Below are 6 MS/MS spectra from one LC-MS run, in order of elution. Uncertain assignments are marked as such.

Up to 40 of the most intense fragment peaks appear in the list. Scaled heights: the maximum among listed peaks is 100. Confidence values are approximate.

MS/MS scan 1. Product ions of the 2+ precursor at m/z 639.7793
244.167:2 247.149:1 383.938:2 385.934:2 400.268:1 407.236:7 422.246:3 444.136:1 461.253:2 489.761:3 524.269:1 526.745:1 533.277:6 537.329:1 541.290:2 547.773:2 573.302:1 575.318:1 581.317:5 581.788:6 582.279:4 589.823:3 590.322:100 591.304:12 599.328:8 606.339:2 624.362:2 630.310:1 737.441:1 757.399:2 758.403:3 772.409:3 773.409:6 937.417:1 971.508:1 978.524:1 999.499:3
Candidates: {"DSGS(+79.97)DLSHRPK": "very likely"}
Ions assigned:
244.167 2 y2
247.149 1 none
383.938 2 none
385.934 2 none
400.268 1 y3
407.236 7 none
422.246 3 none
444.136 1 b5-H3PO4
461.253 2 y8-H3PO4(2+)
489.761 3 y9-H3PO4(2+)
524.269 1 none
526.745 1 none
533.277 6 y10-H3PO4(2+)
537.329 1 y4
541.290 2 none
547.773 2 none
573.302 1 none
575.318 1 none
581.317 5 none
581.788 6 none
582.279 4 none
589.823 3 none
590.322 100 none
591.304 12 none
599.328 8 none
606.339 2 none
624.362 2 y5
630.310 1 none
737.441 1 y6
757.399 2 none
758.403 3 none
772.409 3 none
773.409 6 none
937.417 1 b9-H3PO4
971.508 1 none
978.524 1 y9-H3PO4
999.499 3 none

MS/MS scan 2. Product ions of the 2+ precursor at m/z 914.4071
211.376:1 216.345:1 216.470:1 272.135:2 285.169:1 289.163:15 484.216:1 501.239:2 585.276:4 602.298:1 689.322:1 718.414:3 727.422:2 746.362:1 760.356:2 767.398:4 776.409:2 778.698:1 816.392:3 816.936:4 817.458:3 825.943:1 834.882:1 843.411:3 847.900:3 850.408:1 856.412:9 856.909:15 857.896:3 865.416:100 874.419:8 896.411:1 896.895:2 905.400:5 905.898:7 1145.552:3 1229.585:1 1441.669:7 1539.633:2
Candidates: {"RQSSGS(+79.97)ATNVASTPDNR": "toss-up", "RQS(+79.97)SGSATNVASTPDNR": "long shot", "RQSS(+79.97)GSATNVASTPDNR": "long shot"}
Ions assigned (best match):
211.376 1 none
216.345 1 none
216.470 1 none
272.135 2 y2-NH3
285.169 1 b2
289.163 15 y2
484.216 1 y4-NH3
501.239 2 y4
585.276 4 b6-H3PO4
602.298 1 y5
689.322 1 y6
718.414 3 none
727.422 2 none
746.362 1 none
760.356 2 y7
767.398 4 none
776.409 2 none
778.698 1 none
816.392 3 none
816.936 4 none
817.458 3 none
825.943 1 none
834.882 1 none
843.411 3 none
847.900 3 none
850.408 1 none
856.412 9 none
856.909 15 none
857.896 3 none
865.416 100 prec-H3PO4(2+)
874.419 8 none
896.411 1 none
896.895 2 none
905.400 5 prec-H2O(2+)
905.898 7 prec-NH3(2+)
1145.552 3 y11
1229.585 1 b13-H3PO4
1441.669 7 b15-H3PO4
1539.633 2 b15

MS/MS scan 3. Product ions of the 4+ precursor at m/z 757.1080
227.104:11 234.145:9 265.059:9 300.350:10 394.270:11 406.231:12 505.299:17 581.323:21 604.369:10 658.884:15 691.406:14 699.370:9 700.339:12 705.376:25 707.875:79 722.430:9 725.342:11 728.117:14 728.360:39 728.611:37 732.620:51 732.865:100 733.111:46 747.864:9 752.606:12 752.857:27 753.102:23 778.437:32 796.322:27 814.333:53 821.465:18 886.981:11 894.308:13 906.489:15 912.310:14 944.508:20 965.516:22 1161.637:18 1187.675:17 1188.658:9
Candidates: {"ES(+79.97)RQESDPEDDDVKKPALQSSVVATSK": "likely", "ESRQES(+79.97)DPEDDDVKKPALQSSVVATSK": "long shot"}
Ions assigned (best match):
227.104 11 none
234.145 9 y2
265.059 9 none
300.350 10 none
394.270 11 none
406.231 12 y4
505.299 17 y5
581.323 21 none
604.369 10 y6
658.884 15 none
691.406 14 y7
699.370 9 none
700.339 12 none
705.376 25 y20(3+)
707.875 79 none
722.430 9 y14(2+)
725.342 11 none
728.117 14 none
728.360 39 none
728.611 37 none
732.620 51 prec-H3PO4(4+)
732.865 100 prec-H3PO4(4+)+i
733.111 46 prec-H3PO4(4+)+2i
747.864 9 none
752.606 12 prec-H2O(4+)
752.857 27 prec-NH3(4+)
753.102 23 prec-NH3(4+)+i
778.437 32 y8
796.322 27 none
814.333 53 b7-H3PO4
821.465 18 none
886.981 11 y17(2+)
894.308 13 b7-H2O
906.489 15 y9
912.310 14 b7
944.508 20 y18(2+)
965.516 22 none
1161.637 18 none
1187.675 17 y12
1188.658 9 none

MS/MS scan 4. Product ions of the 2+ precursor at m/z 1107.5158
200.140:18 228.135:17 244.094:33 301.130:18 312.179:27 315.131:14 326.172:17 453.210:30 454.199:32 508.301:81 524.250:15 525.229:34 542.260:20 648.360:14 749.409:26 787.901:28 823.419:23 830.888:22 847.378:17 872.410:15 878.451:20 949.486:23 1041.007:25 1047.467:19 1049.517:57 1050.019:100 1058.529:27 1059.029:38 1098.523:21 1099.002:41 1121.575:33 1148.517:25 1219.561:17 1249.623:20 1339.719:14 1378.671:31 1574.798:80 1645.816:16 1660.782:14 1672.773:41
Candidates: {"QVAGDAPVEQATAETAS(+79.97)PVHR": "near certain"}
Ions assigned:
200.140 18 a2
228.135 17 b2
244.094 33 internal-AGD
301.130 18 none
312.179 27 y2
315.131 14 internal-AGDA
326.172 17 internal-PVE
453.210 30 b5-H2O
454.199 32 b5-NH3
508.301 81 y4
524.250 15 b6-H2O
525.229 34 b6-NH3
542.260 20 b6
648.360 14 y6-H3PO4
749.409 26 y7-H3PO4
787.901 28 y15-H3PO4(2+)
823.419 23 y16-H3PO4(2+)
830.888 22 none
847.378 17 y7
872.410 15 y16(2+)
878.451 20 y8-H3PO4
949.486 23 y9-H3PO4
1041.007 25 none
1047.467 19 y9
1049.517 57 none
1050.019 100 none
1058.529 27 prec-H3PO4(2+)
1059.029 38 prec-H3PO4(2+)+i
1098.523 21 none
1099.002 41 prec-NH3(2+)
1121.575 33 y11-H3PO4
1148.517 25 y10
1219.561 17 y11
1249.623 20 y12-H3PO4
1339.719 14 none
1378.671 31 y13-H3PO4
1574.798 80 y15-H3PO4
1645.816 16 none
1660.782 14 none
1672.773 41 y15

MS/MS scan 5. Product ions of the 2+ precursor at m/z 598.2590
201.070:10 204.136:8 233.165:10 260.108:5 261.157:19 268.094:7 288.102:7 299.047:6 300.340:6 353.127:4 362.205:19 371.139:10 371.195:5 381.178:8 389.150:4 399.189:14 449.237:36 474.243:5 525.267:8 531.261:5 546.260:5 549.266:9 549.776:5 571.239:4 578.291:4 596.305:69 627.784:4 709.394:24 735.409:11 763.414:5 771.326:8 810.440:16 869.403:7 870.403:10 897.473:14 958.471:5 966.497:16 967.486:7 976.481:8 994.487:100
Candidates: {"MS(+79.97)STIFSTGGK": "near certain"}
Ions assigned:
201.070 10 b2-H3PO4
204.136 8 y2
233.165 10 none
260.108 5 none
261.157 19 y3
268.094 7 none
288.102 7 b3-H3PO4
299.047 6 b2
300.340 6 none
353.127 4 none
362.205 19 y4
371.139 10 none
371.195 5 none
381.178 8 none
389.150 4 b4-H3PO4
399.189 14 none
449.237 36 y5
474.243 5 none
525.267 8 none
531.261 5 none
546.260 5 none
549.266 9 prec-H3PO4(2+)
549.776 5 none
571.239 4 none
578.291 4 y6-H2O
596.305 69 y6
627.784 4 none
709.394 24 y7
735.409 11 none
763.414 5 none
771.326 8 none
810.440 16 y8
869.403 7 none
870.403 10 none
897.473 14 y9
958.471 5 none
966.497 16 y10-H3PO4
967.486 7 none
976.481 8 none
994.487 100 none

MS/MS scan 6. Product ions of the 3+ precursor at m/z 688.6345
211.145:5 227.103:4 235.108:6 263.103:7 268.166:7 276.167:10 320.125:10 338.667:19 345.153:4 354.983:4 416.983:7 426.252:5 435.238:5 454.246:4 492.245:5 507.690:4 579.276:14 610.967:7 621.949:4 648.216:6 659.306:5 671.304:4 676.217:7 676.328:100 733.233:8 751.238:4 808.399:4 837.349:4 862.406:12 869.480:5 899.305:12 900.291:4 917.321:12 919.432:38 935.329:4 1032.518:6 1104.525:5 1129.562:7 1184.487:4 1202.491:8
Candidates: {"EHS(+79.97)PYGPSPLGWPSSETR": "very likely"}
Ions assigned:
211.145 5 internal-PL
227.103 4 none
235.108 6 none
263.103 7 none
268.166 7 internal-PLG
276.167 10 y2
320.125 10 none
338.667 19 y6(2+)
345.153 4 none
354.983 4 none
416.983 7 none
426.252 5 none
435.238 5 none
454.246 4 internal-PLGW
492.245 5 y4
507.690 4 b9-H2O(2+)
579.276 14 y5
610.967 7 none
621.949 4 none
648.216 6 none
659.306 5 y6-NH3
671.304 4 none
676.217 7 b5-H2O
676.328 100 y6
733.233 8 b6-H2O
751.238 4 b6
808.399 4 none
837.349 4 b8-H3PO4
862.406 12 y7
869.480 5 none
899.305 12 none
900.291 4 none
917.321 12 b8-H2O
919.432 38 y8
935.329 4 b8
1032.518 6 y9
1104.525 5 b11-H3PO4
1129.562 7 y10
1184.487 4 b11-H2O
1202.491 8 b11

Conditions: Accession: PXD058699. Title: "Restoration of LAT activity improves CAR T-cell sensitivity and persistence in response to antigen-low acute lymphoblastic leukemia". Species of origin: Homo sapiens. The study asks why CD22BBz CAR T-cells respond poorly to antigen-low leukemia, using SILAC phosphoproteomics. CD22BBz CAR Jurkat cells were co-incubated for 15 minutes with NALM6 cells expressing wild-type or low CD22. Heavy and light CAR-Jurkat cells were mixed per replicate, with label-flip in two of four replicates. Sample details: strain: Jurkat (CD22BBz CAR clone) co-incubated with NALM6; material: cells; time: 15 min co-incubation; extract: phosphopeptides (TiO2 and Fe-NTA enrichment); fraction: high pH fraction 11. Digestion of the proteins employed trypsin. Spectra from Q Exactive HF-X, fragmentation method HCD.